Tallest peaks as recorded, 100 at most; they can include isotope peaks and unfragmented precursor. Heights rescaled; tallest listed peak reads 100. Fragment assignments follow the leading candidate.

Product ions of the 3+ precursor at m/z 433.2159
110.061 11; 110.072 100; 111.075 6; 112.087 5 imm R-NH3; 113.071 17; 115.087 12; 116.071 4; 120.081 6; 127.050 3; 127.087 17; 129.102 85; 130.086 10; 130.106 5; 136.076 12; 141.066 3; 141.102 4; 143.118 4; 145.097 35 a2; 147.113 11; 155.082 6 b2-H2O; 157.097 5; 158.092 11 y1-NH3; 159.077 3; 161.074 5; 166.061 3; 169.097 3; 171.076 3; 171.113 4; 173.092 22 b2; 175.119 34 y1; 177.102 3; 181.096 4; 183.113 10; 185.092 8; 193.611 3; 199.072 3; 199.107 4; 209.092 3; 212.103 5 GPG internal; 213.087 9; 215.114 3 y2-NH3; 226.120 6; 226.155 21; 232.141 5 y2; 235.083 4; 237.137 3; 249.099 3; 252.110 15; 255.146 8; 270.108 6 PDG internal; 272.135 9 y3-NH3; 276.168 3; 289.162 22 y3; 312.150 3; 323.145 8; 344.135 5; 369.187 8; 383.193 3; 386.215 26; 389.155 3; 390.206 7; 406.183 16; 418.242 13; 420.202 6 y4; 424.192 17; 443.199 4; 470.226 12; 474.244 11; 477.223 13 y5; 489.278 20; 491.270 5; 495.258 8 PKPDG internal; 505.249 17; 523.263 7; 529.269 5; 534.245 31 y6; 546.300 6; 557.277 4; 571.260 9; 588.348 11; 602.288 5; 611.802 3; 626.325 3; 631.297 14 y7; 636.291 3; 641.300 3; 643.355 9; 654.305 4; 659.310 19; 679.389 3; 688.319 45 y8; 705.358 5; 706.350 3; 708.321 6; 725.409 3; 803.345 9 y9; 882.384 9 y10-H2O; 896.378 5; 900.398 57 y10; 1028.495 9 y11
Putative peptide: ATPKPDGPGGMGGR
Assignment confidence: secure
Modifications: none
Chemical formula: C53H88N18O18S
Monoisotopic mass: 1296.6245 Da
Mass error: +1.1 ppm
Matched intensity: 33%
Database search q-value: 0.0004
Neutral mass: 1296.626 Da
Order taken from the database: A1-T2

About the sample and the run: Species in the dataset: Spodoptera frugiperda and Trichoplusia ni. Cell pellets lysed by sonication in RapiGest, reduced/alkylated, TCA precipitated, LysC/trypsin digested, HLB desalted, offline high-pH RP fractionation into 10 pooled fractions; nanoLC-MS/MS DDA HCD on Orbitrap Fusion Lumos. Experimental condition: strain: Sf21; material: cells; extract: tryptic peptides, high pH reversed-phase prefractionated; method: MaxQuant Andromeda peak list, HCD FTMS. The digest was prepared with trypsin. The software merged each recognised isotope cluster into one peak at charge 1.